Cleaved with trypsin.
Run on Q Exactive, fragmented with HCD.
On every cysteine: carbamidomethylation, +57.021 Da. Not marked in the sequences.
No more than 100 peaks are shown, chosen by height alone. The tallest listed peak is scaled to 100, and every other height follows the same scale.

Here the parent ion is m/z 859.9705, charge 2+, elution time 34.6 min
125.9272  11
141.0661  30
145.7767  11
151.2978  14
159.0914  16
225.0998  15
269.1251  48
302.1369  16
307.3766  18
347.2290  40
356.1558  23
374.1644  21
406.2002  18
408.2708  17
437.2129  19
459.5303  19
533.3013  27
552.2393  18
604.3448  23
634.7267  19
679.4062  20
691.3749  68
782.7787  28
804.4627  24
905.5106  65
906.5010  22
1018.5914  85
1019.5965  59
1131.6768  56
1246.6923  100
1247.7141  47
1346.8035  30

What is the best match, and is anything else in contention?
GTQSVDILTLSAWSLK (secure)

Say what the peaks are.
b2-H2O 141.0661
imm(W) 159.0914
b3-H2O 269.1251
internal SVD 302.1369
y3 347.2290
b4-H2O 356.1558
b4 374.1644
y4 533.3013
y5 604.3448
y6 691.3749
y7 804.4627
y8 905.5106
y9 1018.5914
y9 M+1 1019.5965
y10 1131.6768
y11 1246.6923

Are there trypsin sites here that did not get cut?
No missed sites.

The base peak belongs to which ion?
For m/z 1246.6923, the assignment is y11: the last 11 residues (DILTLSAWSLK), charge 1+.

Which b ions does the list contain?
b4.

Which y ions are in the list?
y3, y4, y5, y6, y7, y8, y9, y10 and y11.